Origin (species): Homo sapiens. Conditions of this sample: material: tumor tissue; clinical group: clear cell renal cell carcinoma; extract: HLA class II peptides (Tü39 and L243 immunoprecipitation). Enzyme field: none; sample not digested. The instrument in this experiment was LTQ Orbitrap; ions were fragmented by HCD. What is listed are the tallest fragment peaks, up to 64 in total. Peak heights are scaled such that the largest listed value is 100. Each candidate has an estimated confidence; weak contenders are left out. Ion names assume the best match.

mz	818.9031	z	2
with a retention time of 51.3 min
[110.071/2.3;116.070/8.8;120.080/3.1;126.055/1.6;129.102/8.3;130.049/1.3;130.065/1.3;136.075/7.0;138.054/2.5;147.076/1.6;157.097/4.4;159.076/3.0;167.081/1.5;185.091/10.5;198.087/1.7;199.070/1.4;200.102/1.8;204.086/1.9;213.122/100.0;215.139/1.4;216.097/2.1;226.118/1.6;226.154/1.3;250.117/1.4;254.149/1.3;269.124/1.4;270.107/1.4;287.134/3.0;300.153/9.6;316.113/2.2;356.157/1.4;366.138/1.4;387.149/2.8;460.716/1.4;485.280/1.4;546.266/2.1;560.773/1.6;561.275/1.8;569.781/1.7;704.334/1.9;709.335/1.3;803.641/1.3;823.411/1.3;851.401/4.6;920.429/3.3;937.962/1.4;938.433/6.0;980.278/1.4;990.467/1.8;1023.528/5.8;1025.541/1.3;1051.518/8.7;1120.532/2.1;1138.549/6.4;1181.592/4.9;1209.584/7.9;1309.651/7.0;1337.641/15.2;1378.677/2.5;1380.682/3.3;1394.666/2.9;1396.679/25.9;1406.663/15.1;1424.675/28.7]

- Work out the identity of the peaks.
  116.07 y1 +P, 213.12 y2 +P, 300.15 y3 +S, 546.27 b4, 709.34 b5 +Y, 851.40 b7 +AA, 938.43 b8 +S, 1051.52 b9 +I, 1138.55 b10 +S, 569.78 b10(2+), 1209.58 b11 +A, 1337.64 b12 +Q, 1424.68 b13 +S, 920.43 b8-H2O, 460.72 b8-H2O(2+), 1120.53 b10-H2O, 560.77 b10-H2O(2+), 1406.66 b13-H2O, 704.33 b13-NH3(2+), 823.41 a7, 1023.53 a9, 1181.59 a11, 1309.65 a12, 1396.68 a13, 157.10 internal SP-CO, 159.08 internal AS, 167.08 internal SP-H2O, 185.09 internal SP, 198.09 internal QS-H2O, 200.10 internal AQ, 216.10 internal QS, 269.12 internal SAQ-H2O, 287.13 internal SAQ, 136.08 immonium Y, 561.28 b10-H2O(2+) isotope

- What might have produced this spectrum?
  YPREYAASISAQSPP (secure)

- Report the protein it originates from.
  Protocadherin-16 (DCHS1, Q96JQ0), residues 686 to 700.

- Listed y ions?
  y1, y2 and y3.

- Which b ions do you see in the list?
  b4, b5, b7, b8, b9, b10, b11, b12 and b13.

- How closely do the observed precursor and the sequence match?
  theoretical_mz=818.9019; error=+1.4 ppm.